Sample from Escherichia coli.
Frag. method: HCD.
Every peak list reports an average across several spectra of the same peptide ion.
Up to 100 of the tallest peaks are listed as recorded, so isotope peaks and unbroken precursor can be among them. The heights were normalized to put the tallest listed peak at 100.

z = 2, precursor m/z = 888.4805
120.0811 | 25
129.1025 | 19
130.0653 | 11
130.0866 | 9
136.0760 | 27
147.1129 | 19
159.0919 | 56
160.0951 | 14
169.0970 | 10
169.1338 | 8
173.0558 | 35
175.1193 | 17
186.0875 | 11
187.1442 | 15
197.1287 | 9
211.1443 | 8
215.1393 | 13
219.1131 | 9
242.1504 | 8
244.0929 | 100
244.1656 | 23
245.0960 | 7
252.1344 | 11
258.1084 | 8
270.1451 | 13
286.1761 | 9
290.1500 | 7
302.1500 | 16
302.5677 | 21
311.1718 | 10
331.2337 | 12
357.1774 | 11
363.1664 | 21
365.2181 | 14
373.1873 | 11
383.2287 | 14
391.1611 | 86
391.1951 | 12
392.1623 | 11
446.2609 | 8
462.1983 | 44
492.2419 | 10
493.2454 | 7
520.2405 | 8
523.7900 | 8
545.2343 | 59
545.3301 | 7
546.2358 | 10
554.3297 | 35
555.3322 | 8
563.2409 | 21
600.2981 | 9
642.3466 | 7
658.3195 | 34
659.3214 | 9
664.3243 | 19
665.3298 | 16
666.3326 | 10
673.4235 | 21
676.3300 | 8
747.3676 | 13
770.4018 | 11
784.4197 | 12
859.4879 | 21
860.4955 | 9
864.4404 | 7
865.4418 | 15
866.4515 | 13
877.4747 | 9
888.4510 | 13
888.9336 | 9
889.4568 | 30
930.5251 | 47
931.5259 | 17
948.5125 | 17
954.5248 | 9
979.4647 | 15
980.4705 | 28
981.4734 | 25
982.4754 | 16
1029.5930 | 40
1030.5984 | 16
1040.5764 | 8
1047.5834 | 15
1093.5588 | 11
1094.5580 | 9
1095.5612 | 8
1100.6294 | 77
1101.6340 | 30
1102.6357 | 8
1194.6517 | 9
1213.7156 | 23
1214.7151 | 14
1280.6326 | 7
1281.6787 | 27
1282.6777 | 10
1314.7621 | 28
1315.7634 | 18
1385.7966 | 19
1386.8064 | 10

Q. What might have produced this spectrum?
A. [Carbamyl]-EAFATIAVAADKVDALK
How sure: 0.99

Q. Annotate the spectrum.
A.
120.0811 F immonium
129.1025 y1-H2O
130.0866 y1-NH3
147.1129 y1
173.0558 b1
187.1442 TI-CO internal
197.1287 TI-H2O internal
215.1393 TI internal
219.1131 AF internal
242.1504 AVA internal
244.0929 b2
245.0960 b2 iso1
258.1084 AAD internal
286.1761 ATI internal
290.1500 AFA internal
331.2337 y3
357.1774 VAAD internal
363.1664 a3
391.1611 b3
391.1951 AFAT internal
392.1623 b3 iso1
446.2609 y4
462.1983 b4
545.2343 b5-H2O
545.3301 y5
546.2358 b5-H2O iso1
563.2409 b5
658.3195 b6-H2O
659.3214 b6-H2O iso1
673.4235 y6
676.3300 b6
747.3676 b7
859.4879 y8
860.4955 y8 iso1
930.5251 y9
931.5259 y9 iso1
1029.5930 y10
1030.5984 y10 iso1
1100.6294 y11
1101.6340 y11 iso1
1102.6357 y11 iso2
1213.7156 y12
1214.7151 y12 iso1
1314.7621 y13
1315.7634 y13 iso1
1385.7966 y14
1386.8064 y14 iso1

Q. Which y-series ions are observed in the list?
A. y1, y3, y4, y5, y6, y8, y9, y10, y11, y12, y13 and y14.